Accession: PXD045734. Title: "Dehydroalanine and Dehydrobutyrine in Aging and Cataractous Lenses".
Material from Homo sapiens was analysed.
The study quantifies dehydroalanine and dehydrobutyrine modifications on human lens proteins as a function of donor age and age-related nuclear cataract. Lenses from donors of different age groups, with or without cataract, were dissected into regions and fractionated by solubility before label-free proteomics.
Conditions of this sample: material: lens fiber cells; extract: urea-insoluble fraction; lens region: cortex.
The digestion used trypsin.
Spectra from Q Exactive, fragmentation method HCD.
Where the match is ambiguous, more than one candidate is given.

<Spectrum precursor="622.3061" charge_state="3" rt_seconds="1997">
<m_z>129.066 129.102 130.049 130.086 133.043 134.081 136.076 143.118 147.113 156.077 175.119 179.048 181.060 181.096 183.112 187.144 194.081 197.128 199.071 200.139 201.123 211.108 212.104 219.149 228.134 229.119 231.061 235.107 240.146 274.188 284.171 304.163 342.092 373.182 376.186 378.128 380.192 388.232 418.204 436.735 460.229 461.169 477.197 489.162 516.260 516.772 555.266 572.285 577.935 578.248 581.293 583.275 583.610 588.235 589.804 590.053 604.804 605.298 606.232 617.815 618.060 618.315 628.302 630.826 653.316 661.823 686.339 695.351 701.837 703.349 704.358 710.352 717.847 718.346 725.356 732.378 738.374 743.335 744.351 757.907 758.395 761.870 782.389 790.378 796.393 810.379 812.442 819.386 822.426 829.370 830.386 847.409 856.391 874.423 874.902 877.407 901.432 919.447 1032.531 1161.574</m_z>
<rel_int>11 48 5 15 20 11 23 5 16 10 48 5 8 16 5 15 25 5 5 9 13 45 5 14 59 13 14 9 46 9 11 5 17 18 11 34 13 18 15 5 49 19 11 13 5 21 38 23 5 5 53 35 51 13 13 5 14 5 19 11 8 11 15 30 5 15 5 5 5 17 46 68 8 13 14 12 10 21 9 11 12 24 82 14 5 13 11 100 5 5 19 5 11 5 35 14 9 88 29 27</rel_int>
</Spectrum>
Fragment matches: Imm-K(ac) 143.118; y1+ 175.119; a2+ 200.139; internal VE-CO 201.123; b2-NH3+ 211.108; b2+ 228.134; internal VE 229.119; internal DD 231.061; y2+ 304.163; internal FVE 376.186; internal DDF 378.128; internal EIH 380.192; y3+ 418.204; y7++ 460.229; internal DDFV 477.197; y8++ 516.772; y4+ 555.266; y9-H2O++ 572.285; y9++ 581.293; b5-NH3+ 588.235; y10++ 630.826; y11-H2O++ 695.351; y11++ 704.358; y12++ 761.870; y6+ 782.389; y13-H2O++ 810.379; y13++ 819.386; y14-NH3++ 874.902; y7-H2O+ 901.432; y7+ 919.447; y8+ 1032.531; y9+ 1161.574
Plausible peptides:
- VQDDFVEIHGK[Acetyl]HNER, fairly confident, 90%
PTMs: acetylation on K11
Chemical formula: C80H121N25O27
Theoretical neutral mass: 1863.8864 Da
Mass error: +5.4 ppm
Matched intensity: 51%
Backbone bonds with an ion: 12 of 14
Taxon: Homo sapiens
Measured neutral mass: 1863.896 Da
Residues the ladder does not order: V1-Q2, G10-K11